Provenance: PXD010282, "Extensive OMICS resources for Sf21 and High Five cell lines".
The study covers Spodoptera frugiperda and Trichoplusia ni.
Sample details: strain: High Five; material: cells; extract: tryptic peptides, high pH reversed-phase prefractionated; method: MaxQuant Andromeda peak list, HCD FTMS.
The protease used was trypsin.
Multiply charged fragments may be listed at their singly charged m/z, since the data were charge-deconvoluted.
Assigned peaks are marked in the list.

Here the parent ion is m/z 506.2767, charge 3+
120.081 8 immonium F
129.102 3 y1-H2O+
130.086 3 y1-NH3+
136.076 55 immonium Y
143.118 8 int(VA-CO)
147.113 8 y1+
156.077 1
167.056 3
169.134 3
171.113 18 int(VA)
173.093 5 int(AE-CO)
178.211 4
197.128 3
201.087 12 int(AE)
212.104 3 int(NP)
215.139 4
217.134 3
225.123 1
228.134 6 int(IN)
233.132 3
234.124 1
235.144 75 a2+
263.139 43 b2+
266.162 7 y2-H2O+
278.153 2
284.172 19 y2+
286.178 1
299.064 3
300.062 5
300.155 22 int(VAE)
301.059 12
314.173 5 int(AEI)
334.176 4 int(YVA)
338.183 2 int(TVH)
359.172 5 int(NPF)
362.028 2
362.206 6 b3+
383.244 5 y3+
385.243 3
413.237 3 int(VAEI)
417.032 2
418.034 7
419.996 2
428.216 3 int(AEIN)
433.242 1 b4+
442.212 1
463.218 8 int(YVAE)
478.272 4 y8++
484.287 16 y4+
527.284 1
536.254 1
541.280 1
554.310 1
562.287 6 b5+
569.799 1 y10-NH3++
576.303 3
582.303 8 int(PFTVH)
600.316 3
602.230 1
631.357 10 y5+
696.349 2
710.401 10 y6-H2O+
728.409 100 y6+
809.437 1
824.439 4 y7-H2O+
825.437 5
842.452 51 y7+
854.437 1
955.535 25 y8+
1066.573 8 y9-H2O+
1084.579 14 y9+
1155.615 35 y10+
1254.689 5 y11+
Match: VYVAEINPFTVHK 0.99
Elemental formula: C72H109N17O19 | Explained intensity: 88% | Cleavages seen: 11 of 12 | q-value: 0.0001 | Protein match: peptidylamidoglycolate lyase (LOC113501766, A0A7E5WED5) | Protein positions: 351-363 | Protein's organism: Trichoplusia ni | Precursor neutral mass: 1515.808 Da